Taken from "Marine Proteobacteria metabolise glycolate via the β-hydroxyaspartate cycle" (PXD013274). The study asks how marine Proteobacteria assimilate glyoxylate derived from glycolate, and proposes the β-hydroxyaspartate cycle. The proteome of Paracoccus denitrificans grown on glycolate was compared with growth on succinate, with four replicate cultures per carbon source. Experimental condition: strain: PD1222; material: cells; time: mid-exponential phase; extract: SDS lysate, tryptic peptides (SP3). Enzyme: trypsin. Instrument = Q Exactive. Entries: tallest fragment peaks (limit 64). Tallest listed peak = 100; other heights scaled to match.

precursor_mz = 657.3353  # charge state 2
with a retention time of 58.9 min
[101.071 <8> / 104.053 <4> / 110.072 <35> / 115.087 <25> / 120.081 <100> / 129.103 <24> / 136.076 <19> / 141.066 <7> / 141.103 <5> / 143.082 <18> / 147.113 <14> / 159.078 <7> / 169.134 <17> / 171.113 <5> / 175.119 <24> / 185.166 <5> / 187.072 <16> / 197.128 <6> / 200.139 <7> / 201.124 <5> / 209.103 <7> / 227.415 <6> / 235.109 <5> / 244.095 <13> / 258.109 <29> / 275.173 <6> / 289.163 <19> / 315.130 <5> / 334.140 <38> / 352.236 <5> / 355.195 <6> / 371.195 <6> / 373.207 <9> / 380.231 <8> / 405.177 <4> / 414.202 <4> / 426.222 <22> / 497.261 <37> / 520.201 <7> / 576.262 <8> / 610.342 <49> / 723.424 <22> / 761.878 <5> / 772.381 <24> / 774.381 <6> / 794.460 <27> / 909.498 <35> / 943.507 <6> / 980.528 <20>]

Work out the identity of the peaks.
mz,ion
175.12,y1 +R
289.16,y3 +GG
426.22,y4 +H
497.26,y5 +A
610.34,y6 +I
723.42,y7 +L
794.46,y8 +A
909.50,y9 +D
980.53,y10 +A
187.07,b2 +AD
334.14,b3 +F
405.18,b4 +A
520.20,b5 +D
159.08,a2
209.10,int(AH)
258.11,int(ADA)
371.20,int(ADAL)
110.07,H immonium
120.08,F immonium

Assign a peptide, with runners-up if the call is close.
ADFADALIAHGGR - firm

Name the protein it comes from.
PIN domain-containing protein (Pden_3176, A1B6W3), residues 95 to 107.

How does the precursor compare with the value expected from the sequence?
Using the theoretical m/z of 657.3335, one obtains an error of +2.8 ppm.

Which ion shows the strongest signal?
m/z 120.081 is identified as F immonium, representing the immonium ion of phenylalanine.